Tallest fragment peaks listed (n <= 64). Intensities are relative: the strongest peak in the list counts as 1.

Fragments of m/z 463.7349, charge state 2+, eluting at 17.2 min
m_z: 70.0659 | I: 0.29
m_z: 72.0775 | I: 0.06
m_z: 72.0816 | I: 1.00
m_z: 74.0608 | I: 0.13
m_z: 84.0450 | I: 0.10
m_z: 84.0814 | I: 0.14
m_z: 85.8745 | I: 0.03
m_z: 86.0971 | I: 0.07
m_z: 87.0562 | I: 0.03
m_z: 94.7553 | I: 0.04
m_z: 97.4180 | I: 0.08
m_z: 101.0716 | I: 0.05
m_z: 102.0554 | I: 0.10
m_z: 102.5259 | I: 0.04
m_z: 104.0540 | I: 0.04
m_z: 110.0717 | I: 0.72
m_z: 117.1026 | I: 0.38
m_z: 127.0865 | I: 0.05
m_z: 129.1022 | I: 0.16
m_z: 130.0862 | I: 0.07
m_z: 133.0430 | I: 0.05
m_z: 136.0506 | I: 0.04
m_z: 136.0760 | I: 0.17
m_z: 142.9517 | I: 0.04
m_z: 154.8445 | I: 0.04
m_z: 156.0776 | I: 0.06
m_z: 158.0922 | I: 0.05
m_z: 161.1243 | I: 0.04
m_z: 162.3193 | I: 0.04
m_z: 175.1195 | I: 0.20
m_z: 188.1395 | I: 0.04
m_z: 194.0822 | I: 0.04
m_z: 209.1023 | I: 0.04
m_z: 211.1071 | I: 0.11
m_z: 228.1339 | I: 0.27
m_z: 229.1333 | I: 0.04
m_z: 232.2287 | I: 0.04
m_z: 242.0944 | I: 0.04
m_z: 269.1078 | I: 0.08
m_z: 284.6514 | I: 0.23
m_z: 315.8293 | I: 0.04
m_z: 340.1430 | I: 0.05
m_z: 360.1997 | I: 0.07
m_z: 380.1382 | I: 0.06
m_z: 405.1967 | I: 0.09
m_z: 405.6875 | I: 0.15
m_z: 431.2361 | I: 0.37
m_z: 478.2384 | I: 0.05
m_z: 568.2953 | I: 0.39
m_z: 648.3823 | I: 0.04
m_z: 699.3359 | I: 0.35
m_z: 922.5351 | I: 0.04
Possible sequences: {"VQMHANAR": "99%"}
PTMs: none | Calculated monoisotopic mass: 925.4552 Da | Precursor mass error: +0.0 ppm | Bond coverage: 5 of 7 | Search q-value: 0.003 | Cleavage: one end was not made by the enzyme
Interpreted peaks: 72.0816 (immonium V); 84.0450 (immonium Q-17); 87.0562 (immonium N); 101.0716 (immonium Q); 104.0540 (immonium M); 110.0717 (immonium H); 158.0922 (y1-17); 175.1195 (y1); 209.1023 (internal-HA); 211.1071 (b2-17); 228.1339 (b2); 269.1078 (internal-MH); 284.6514 (y5^2); 340.1430 (internal-MHA); 360.1997 (y3); 405.6875 (y7-17^2); 431.2361 (y4); 568.2953 (y5); 699.3359 (y6)

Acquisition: The peptides come from proteins digested with trypsin. The mass spectrometer used was Q Exactive, with HCD as the fragmentation method.